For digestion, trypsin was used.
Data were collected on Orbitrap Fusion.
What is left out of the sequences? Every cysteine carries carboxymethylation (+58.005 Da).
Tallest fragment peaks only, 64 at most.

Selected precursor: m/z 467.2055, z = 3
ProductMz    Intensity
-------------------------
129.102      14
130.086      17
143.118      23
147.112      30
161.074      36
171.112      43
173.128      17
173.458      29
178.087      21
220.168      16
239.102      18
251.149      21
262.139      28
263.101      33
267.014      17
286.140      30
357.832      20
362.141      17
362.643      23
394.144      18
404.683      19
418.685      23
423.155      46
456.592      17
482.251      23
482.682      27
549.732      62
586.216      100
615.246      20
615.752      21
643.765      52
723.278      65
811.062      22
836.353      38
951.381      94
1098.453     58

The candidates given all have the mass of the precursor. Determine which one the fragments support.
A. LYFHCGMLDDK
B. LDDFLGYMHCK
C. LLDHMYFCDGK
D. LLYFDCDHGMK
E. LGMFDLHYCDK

E, sequence LGMFDLHYCDK.

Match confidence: confident
Peaks accounted for:
147.112: y1+
262.139: y2+
423.155: y3+
586.216: y4+
723.278: y5+
362.141: y5++
836.353: y6+
418.685: y6++
951.381: y7+
1098.453: y8+
549.732: y8++
615.246: y9++
643.765: y10++
171.112: b2+
129.102: y1-H2O+
130.086: y1-NH3+
143.118: a2+
251.149: int LH
263.101: int FD
394.144: int MFD
615.752: y9++ isotope